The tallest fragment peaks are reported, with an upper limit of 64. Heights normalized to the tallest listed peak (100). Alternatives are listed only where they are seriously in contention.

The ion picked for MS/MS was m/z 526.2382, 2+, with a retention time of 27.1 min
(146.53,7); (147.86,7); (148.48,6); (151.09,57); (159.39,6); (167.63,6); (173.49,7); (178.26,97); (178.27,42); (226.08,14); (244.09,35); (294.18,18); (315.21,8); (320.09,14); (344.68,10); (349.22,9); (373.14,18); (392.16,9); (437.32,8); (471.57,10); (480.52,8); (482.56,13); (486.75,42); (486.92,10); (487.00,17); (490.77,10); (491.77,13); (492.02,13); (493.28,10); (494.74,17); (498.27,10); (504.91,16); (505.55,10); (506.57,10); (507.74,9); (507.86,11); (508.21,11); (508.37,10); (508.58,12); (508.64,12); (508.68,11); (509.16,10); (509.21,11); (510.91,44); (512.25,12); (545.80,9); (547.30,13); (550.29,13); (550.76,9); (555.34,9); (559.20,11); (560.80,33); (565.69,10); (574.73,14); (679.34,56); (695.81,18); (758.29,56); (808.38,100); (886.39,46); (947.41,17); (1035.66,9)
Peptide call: NEEGEAQKF, probability 99%
Monoisotopic mass: 1050.4618 Da | Intensity explained: 31% | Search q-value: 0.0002 | Precursor neutral mass: 1050.462 Da
Fragment matches: 226.08 -> b2-H2O, 244.09 -> b2, 294.18 -> y2, 373.14 -> b3, 493.28 -> y4, 559.20 -> b5, 679.34 -> y6, 758.29 -> b7, 808.38 -> y7, 886.39 -> b8

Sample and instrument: The sample was prepared from Homo sapiens. Sample conditions: material: brain tumor tissue; clinical group: medulloblastoma; extract: HLA class I immunoprecipitation (W6/32). The peptides were not produced by a protease digestion step. MS instrument: Orbitrap Fusion Lumos | fragmentation: CID.